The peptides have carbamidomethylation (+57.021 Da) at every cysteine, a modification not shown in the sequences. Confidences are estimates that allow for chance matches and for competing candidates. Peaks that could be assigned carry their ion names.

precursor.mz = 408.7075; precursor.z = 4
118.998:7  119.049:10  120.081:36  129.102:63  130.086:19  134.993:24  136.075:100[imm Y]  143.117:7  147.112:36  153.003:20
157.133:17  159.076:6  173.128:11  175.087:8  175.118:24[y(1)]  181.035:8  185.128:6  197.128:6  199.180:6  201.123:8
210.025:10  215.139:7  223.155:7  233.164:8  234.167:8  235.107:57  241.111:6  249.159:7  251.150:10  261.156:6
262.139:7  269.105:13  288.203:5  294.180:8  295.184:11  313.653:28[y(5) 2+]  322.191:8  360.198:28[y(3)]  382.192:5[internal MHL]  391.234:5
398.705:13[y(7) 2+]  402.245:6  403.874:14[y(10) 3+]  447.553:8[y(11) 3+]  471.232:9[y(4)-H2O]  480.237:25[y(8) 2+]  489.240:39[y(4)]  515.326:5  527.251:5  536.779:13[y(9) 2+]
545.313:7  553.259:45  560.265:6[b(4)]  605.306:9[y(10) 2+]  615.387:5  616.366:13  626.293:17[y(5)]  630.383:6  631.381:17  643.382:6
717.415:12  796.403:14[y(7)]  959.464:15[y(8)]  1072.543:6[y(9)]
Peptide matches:
1) YKMHLYGLHEGQR (0.99)
Formula: C73H110N22O19S
Error: -1.8 ppm
Backbone bonds with an ion: 9 of 12
Organism: Homo sapiens
Measured neutral mass: 1630.801 Da

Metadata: The sample derives from Homo sapiens. The sample: material: lung tissue; clinical group: lung adenocarcinoma tumor; method: nanoLC-MS/MS, Q Exactive Plus, data-dependent, label-free. Proteins were cut into peptides with trypsin. Fragmentation was carried out by HCD.